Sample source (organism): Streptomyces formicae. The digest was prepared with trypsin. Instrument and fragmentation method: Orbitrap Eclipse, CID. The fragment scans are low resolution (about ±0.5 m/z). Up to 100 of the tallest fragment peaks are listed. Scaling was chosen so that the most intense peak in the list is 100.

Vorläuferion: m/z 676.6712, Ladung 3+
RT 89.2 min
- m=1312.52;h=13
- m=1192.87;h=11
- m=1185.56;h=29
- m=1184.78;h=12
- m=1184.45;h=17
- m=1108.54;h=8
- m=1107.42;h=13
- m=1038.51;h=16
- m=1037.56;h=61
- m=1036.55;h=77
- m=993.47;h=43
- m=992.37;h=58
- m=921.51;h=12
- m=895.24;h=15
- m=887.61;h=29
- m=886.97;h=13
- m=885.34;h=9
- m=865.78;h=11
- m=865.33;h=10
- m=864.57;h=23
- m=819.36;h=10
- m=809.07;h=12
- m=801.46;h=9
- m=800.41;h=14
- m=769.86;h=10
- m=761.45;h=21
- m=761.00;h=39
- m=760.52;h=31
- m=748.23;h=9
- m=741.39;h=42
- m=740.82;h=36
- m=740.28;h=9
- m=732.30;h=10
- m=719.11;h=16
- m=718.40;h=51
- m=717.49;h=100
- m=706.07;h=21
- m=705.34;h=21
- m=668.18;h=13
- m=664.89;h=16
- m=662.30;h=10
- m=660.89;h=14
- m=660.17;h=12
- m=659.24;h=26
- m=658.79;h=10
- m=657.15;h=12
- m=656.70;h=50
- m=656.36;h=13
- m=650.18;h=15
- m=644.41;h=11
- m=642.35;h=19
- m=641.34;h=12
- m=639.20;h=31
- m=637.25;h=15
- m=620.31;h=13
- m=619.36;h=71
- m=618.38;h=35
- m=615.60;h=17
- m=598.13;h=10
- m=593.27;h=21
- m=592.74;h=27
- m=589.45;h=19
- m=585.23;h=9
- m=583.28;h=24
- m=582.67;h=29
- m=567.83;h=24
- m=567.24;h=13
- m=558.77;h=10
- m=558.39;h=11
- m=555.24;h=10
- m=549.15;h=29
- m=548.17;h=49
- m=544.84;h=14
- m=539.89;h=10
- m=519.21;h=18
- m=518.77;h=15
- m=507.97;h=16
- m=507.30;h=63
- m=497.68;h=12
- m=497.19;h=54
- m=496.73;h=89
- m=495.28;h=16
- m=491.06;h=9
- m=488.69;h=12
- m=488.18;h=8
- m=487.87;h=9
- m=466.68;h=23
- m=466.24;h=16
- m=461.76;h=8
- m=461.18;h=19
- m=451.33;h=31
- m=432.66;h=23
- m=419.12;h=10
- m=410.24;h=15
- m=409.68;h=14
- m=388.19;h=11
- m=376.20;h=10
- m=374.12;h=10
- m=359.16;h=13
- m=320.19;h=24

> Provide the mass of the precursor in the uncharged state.
Subtract 1.00728 from the m/z and multiply the result by 3: 2026.992 Da.

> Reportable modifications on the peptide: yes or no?
Yes. To be listed: a TMTpro tag on the N-terminus.

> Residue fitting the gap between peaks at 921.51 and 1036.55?
A difference of 115.04 is observed; it matches aspartate (D), residue mass 115.03.

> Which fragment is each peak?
{"b4+": 717.49, "y10++": 496.73, "b7+": 1036.55, "y7+": 619.36, "b7+ M+1": 1037.56, "y10+": 992.37, "b4+ M+1": 718.40, "y13++": 656.70, "y6+": 548.17, "y10+ M+1": 993.47, "b11++": 740.82, "b3+": 618.38, "b12-H2O++": 760.52, "y12++": 582.67, "b5+": 864.57, "b10++": 705.34, "b2+": 519.21, "b8++": 567.24, "y7+ M+1": 620.31, "y11+": 1107.42, "b6+": 921.51, "y4+": 376.20, "y8+": 748.23, "y11+ M+1": 1108.54, "b6++": 461.76}

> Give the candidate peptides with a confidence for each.
(+304.21)-VDVVFGDPFEAGDGSGR, probability 99%

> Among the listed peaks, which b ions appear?
b2, b3, b4, b5, b6, b7, b8, b10 and b11.